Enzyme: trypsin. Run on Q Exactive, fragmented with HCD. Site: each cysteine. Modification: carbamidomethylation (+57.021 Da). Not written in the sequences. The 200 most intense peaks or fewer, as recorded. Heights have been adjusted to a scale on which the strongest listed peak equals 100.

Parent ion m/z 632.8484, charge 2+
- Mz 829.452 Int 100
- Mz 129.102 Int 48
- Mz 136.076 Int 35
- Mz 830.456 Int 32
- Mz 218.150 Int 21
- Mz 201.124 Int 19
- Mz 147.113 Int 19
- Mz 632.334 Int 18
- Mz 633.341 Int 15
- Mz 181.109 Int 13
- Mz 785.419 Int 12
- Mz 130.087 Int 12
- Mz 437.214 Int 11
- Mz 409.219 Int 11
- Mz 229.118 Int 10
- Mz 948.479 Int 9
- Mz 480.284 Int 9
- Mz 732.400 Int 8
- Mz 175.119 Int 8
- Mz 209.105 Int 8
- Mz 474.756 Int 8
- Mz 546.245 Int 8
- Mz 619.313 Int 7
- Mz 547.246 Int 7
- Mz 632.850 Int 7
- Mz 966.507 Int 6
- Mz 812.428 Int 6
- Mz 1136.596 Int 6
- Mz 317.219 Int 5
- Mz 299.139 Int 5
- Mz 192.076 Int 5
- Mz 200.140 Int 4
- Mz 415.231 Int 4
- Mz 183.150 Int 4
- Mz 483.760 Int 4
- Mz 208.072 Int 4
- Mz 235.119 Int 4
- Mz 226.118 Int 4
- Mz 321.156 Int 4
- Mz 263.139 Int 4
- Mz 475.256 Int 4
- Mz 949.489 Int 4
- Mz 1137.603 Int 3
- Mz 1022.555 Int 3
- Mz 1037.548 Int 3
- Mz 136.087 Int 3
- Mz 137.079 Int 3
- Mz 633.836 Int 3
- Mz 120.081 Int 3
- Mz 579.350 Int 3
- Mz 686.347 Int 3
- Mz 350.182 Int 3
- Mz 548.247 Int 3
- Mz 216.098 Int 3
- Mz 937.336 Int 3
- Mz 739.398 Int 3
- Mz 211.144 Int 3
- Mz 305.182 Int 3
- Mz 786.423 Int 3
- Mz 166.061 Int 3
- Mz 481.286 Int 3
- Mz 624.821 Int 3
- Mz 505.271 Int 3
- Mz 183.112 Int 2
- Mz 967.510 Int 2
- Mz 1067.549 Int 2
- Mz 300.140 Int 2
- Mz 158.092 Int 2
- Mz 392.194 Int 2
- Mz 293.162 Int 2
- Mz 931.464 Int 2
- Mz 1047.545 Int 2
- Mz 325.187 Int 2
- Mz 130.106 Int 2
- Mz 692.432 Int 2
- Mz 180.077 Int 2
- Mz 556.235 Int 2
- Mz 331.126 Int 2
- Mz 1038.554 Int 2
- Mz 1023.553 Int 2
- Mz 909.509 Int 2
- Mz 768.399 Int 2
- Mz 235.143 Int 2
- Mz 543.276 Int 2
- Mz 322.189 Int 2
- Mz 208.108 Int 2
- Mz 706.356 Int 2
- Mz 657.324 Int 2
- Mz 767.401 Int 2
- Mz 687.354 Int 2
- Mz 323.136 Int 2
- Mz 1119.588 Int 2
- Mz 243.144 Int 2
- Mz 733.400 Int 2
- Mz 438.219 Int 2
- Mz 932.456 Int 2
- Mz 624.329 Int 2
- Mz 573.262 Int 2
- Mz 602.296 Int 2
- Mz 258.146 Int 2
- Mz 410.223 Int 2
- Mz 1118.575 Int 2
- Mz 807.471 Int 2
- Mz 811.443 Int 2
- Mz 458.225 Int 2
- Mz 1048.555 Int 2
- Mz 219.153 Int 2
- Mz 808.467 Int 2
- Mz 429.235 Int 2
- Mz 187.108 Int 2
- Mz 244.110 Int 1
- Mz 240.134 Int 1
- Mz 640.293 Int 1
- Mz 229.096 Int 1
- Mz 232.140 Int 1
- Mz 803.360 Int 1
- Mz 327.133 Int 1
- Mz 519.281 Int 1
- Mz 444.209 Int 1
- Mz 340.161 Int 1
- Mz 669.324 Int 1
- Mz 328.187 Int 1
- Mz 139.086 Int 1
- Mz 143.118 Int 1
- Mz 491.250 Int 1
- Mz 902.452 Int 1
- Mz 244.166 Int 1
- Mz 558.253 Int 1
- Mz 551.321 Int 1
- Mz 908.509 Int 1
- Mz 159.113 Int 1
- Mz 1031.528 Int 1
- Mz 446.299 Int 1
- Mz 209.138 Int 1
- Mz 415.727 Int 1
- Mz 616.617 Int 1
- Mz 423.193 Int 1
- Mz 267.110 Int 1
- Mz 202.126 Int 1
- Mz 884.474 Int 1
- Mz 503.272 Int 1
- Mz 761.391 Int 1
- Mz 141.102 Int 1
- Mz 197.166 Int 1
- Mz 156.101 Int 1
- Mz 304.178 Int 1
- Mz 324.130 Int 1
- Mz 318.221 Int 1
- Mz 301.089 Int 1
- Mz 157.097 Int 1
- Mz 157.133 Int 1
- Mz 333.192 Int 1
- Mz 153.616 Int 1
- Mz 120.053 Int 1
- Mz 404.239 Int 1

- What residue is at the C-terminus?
  K = lysine.

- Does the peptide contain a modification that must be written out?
  No, none to report.

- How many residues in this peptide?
  11 residues long.

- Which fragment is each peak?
  y1-H2O 129.10; y1-NH3 130.09; y1-H2O M+1 130.11; imm Y 136.08; imm Y M+1 137.08; y1 147.11; y2-H2O 200.14; y2-NH3 201.12; y2-NH3 M+1 202.13; y2 218.15; y2 M+1 219.15; b2-NH3 226.12; b2 243.14; y3 317.22; y3 M+1 318.22; internal DLV 328.19; internal NTD 331.13; b3-NH3 340.16; y7^2+ 404.24; internal TDLV 429.24; internal NTDL 444.21; y4 480.28; y4 M+1 481.29; internal DLVY 491.25; y9-NH3^2+ 503.27; b5-NH3 556.24; b5 573.26; y5 579.35; parent-NH3^2+ 624.33; parent^2+ 632.85; b6-NH3 669.32; b6 686.35; b6 M+1 687.35; y6 692.43; b7-H2O 767.40; b7-NH3 768.40; b7 785.42; b7 M+1 786.42; y7 807.47; y8 908.51; b8-NH3 931.46; b8 948.48; b8 M+1 949.49; y9 1022.56; y9 M+1 1023.55; b9 1047.55; b9 M+1 1048.56; b10 1118.58; b10 M+1 1119.59; y10 1136.60; y10 M+1 1137.60

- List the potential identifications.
  KNNTDLVYVAK (99%)
Probable second peptide in the scan: DIAHPINTQTR [z=2] - y1 175.12; b2 229.12; b4 437.21; y4 505.27; y5 619.31; y6 732.40; b7 761.39; y7 829.45; y8 966.51; y9 1037.55